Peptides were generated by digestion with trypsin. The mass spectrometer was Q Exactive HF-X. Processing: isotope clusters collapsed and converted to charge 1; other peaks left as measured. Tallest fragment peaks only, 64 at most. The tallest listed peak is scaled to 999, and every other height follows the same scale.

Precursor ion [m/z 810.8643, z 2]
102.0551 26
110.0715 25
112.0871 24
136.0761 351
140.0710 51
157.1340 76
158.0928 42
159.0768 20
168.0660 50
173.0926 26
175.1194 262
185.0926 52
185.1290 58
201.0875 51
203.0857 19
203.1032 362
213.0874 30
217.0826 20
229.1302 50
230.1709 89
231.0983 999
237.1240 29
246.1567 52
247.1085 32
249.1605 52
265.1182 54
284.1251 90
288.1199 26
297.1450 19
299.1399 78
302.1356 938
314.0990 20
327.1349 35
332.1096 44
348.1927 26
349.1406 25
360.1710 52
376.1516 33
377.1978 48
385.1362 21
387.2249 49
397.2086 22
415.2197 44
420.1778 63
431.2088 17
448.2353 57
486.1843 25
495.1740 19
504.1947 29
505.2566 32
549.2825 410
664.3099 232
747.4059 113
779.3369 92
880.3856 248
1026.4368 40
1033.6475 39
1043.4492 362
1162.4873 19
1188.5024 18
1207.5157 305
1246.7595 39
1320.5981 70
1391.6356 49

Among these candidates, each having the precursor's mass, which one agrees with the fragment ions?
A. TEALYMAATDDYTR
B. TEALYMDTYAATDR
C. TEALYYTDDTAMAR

C = TEALYYTDDTAMAR. How many b and y ions does each candidate match? 5 for A, 5 for B and 12 for C.

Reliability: very strong, 99%
Assigned peaks:
102.06 Imm-E
112.09 Imm-R-NH3
136.08 Imm-Y
157.13 internal AL-CO
158.09 y1-NH3
173.09 internal TA
175.12 y1
185.13 internal AL
201.09 internal EA
203.09 internal AM
203.10 a2
213.09 b2-H2O
217.08 internal TD
229.13 y2-NH3
231.10 b2
237.12 internal YT-CO
246.16 y2
247.11 internal YT-H2O
265.12 internal YT
284.13 b3-H2O
288.12 internal DTA
299.14 internal YY-CO
302.14 b3
314.10 internal TDD-H2O
327.13 internal YY
332.11 internal TDD
348.19 internal ALY
360.17 y3-NH3
377.20 y3
387.22 a4
397.21 b4-H2O
415.22 b4
431.21 y4-NH3
448.24 y4
495.17 internal YTDD
549.28 y5
664.31 y6
779.34 y7
880.39 y8
1043.45 y9
1188.50 y10-H2O